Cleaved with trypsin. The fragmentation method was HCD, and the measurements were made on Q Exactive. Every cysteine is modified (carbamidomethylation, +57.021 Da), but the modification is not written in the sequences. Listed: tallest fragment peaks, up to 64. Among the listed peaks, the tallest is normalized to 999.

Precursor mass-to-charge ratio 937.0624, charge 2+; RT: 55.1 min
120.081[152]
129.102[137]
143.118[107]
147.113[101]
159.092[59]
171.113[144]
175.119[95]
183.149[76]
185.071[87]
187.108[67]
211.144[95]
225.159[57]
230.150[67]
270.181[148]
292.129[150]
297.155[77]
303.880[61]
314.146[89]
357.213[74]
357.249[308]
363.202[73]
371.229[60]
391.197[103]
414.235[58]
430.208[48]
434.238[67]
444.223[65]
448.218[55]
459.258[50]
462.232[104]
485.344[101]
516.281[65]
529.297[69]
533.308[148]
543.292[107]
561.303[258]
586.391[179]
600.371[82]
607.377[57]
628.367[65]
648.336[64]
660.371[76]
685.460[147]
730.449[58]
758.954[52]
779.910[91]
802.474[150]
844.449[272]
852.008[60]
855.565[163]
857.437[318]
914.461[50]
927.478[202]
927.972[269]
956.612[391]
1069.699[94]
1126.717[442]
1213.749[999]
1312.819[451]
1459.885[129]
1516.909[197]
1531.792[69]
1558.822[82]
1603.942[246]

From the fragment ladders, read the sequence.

Charge 2+ and m/z 937.0624 put the neutral mass of the precursor at 1872.110 Da.

Reading from the C-terminal end, the y series starts at water plus a proton (19.018):
y1 147.113: +128.095 = K
y3 357.249: +210.136 = perhaps L/I + P (order unknown)
y4 485.344: +128.095 = K
y5 586.391: +101.047 = T
y6 685.460: +99.069 = V
y8 855.565: +170.105 = perhaps A + V, or G + L/I (order unknown)
y9 956.612: +101.047 = T
y10 1069.699: +113.087 = L/I
y11 1126.717: +57.018 = G
y12 1213.749: +87.032 = S
y13 1312.819: +99.070 = V
y14 1459.885: +147.066 = F
y15 1516.909: +57.024 = G
y16 1603.942: +87.033 = S
Final y -> MH+: 269.18 = perhaps L/I + R (order unknown)

b series, N-terminal end first, starting from the mass of a proton (1.007):
b2 171.113: +170.106 = perhaps A + V, or G + L/I (order unknown)
b3 270.181: +99.068 = V
b4 357.213: +87.032 = S
b5 414.235: +57.022 = G
b6 561.303: +147.068 = F
b7 660.371: +99.068 = V

That gives {170.106}VSGFVSGLT{170.105}VTK{210.136}K; these steps do not settle the rest. L stands for leucine or isoleucine, which have the same mass.

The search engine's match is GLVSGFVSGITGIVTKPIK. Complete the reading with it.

170.106 = GL (calculated 170.106)
170.105 = GI (calculated 170.106)
210.136 = PI (calculated 210.137)
The whole peptide comes to 1872.108 Da, against 1872.110 measured.

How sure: firm, 99%
Peak labels: 120.081 = Imm-F, 129.102 = y1-H2O, 143.118 = a2, 147.113 = y1, 171.113 = b2, 183.149 = internal-PI-CO, 187.108 = internal-VS, 211.144 = internal-PI, 230.150 = internal-TK, 270.181 = b3, 292.129 = internal-SGF, 357.213 = b4, 357.249 = y3, 371.229 = internal-TGIV, 391.197 = internal-VSGF, 414.235 = b5, 485.344 = y4, 533.308 = a6, 543.292 = b6-H2O, 561.303 = b6, 586.391 = y5, 607.377 = y12++, 660.371 = b7, 685.460 = y6, 730.449 = y14++, 802.474 = y16++, 852.008 = y17++, 855.565 = y8, 956.612 = y9, 1069.699 = y10, 1126.717 = y11, 1213.749 = y12, 1312.819 = y13, 1459.885 = y14, 1516.909 = y15, 1603.942 = y16